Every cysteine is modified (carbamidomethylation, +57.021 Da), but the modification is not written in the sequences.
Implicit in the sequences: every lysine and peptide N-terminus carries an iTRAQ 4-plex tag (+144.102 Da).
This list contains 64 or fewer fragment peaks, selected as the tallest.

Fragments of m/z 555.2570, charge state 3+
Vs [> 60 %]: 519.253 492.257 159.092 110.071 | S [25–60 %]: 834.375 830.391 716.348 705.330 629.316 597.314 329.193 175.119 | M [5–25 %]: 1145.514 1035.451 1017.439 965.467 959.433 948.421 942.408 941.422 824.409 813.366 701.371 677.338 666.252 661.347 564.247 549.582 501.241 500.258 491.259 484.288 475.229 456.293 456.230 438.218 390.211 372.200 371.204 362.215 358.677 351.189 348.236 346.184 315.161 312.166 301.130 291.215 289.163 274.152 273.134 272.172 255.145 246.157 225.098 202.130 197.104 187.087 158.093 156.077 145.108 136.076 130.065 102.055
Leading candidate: GSTEWENSHYGPR 99%
Modifications: only the fixed ones; Chemical formula: C69[13C]3H102N21[15N]O24; Share of listed intensity explained: 80%; Bond coverage: 12 of 12; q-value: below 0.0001; Protein: Stabilizer of axonemal microtubules 4 (Saxo4, Q148A4); Residues: 161-173; Order not fixed by the main ion series: none
Fragment matches: 102.06 -> imm. E | 110.07 -> imm. H | 136.08 -> imm. Y | 145.11 -> intact tag | 158.09 -> y1-17 | 159.09 -> imm. W | 175.12 -> y1 | 197.10 -> internal SH-28 | 202.13 -> b1 | 225.10 -> internal SH | 255.15 -> y2-17 | 272.17 -> y2 | 273.13 -> internal HY-28 | 289.16 -> b2 | 301.13 -> internal HY | 312.17 -> y3-17 | 315.16 -> y5^2+ | 329.19 -> y3 | 358.68 -> y6^2+ | 362.22 -> a3 | 372.20 -> b3-18 | 390.21 -> b3 | 475.23 -> y4-17 | 491.26 -> a4 | 492.26 -> y4 | 501.24 -> b4-18 | 519.25 -> b4 | 549.58 -> parent-17^3+ | 629.32 -> y5 | 677.34 -> a5 | 705.33 -> b5 | 716.35 -> y6 | 813.37 -> y7-17 | 830.39 -> y7 | 834.38 -> b6 | 941.42 -> y8-18 | 942.41 -> y8-17 | 948.42 -> b7 | 959.43 -> y8 | 1017.44 -> b8-18 | 1035.45 -> b8 | 1145.51 -> y9

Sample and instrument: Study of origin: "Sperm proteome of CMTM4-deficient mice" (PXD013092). Organism of origin: Mus musculus. Recorded for this sample: material: sperm; itraq mix: Cmtm4 knockout and wild type. The enzyme used for digestion was trypsin. These spectra were measured on Q Exactive.